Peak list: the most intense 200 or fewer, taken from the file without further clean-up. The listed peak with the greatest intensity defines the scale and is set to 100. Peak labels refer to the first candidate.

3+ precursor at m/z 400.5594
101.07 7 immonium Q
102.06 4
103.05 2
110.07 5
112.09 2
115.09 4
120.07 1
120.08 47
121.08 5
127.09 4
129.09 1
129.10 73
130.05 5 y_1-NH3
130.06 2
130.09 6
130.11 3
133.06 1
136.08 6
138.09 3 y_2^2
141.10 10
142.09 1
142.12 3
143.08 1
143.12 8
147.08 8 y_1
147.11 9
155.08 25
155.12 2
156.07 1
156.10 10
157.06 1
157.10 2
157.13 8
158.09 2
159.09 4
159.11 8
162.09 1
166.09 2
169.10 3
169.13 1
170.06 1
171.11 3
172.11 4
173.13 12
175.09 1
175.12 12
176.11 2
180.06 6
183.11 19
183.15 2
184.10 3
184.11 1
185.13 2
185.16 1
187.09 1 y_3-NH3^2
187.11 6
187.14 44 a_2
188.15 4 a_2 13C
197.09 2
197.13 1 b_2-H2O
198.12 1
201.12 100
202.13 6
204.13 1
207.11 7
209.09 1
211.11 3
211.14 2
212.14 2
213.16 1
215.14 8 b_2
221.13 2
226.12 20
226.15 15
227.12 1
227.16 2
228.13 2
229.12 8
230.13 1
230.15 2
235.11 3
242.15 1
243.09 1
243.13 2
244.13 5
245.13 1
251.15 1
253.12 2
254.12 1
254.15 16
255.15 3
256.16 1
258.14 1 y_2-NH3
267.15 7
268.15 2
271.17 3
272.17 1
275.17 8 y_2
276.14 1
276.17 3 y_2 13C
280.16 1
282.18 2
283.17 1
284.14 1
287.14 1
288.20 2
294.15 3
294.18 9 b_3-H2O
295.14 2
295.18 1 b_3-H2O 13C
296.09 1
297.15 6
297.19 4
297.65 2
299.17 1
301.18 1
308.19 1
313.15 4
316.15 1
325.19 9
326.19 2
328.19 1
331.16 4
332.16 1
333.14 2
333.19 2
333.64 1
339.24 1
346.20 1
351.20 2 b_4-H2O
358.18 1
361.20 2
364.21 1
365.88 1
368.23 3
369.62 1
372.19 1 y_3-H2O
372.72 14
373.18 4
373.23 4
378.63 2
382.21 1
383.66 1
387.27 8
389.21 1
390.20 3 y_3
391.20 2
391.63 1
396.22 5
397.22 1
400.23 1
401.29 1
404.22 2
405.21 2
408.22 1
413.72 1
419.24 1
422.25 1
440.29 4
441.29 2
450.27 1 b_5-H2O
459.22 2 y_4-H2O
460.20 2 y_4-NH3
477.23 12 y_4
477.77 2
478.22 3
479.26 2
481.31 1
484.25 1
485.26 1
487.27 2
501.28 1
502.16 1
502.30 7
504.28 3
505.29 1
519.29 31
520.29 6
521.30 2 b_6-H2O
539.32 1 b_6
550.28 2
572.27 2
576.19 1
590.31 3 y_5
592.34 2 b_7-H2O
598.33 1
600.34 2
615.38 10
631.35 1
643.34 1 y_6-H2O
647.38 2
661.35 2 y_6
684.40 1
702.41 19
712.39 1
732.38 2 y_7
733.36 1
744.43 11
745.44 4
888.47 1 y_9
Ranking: {"TLPGVAALSDKQ": 0.90}
Chemical formula: C52H90N14O18; Mass error: +0.5 ppm; Matched intensity: 15%; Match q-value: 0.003; Protein: Phosphoglycerate kinase (DASC09_031200, A0AAV5QN90); Residues: 405-416; Precursor neutral mass: 1198.656 Da; Order not shown by the fragments: T1-L2, G4-V5

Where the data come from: Digestion of the proteins employed trypsin. Setup: Q Exactive, HCD.